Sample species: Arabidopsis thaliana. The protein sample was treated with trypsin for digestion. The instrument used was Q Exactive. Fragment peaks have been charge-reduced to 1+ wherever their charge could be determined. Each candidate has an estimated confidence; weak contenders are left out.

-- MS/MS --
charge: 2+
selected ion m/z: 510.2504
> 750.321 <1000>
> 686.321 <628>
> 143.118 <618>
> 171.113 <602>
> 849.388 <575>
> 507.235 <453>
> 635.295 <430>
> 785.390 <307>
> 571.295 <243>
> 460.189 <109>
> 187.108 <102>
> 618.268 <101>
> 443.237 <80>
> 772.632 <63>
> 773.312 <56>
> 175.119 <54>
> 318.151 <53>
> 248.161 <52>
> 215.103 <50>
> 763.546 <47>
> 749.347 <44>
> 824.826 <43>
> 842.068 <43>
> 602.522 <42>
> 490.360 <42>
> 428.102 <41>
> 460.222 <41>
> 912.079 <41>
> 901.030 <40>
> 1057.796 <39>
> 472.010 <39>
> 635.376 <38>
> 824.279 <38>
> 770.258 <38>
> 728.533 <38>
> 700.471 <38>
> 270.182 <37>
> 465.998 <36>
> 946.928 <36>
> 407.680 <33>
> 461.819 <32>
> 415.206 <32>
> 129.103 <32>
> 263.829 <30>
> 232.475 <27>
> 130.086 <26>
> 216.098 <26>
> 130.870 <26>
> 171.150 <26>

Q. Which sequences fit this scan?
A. AVVDQGM(ox)QR (99%)

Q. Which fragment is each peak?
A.
- y1 +R, 175.119
- y4 +GM(ox)Q, 507.235
- y5 +Q, 635.295
- y5++, 318.151
- y6 +D, 750.321
- y7 +V, 849.388
- b2 +AV, 171.113
- b3 +V, 270.182
- y4-CH4SO, 443.237
- y5-CH4SO, 571.295
- y5-NH3, 618.268
- y6-CH4SO, 686.321
- y7-CH4SO, 785.390
- a2, 143.118
- internal VD-CO, 187.108
- internal VD, 215.103

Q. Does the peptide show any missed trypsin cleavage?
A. Missed cleavages: none.

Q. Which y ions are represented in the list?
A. y1, y4, y5, y6 and y7.

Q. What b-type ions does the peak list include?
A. b2 and b3.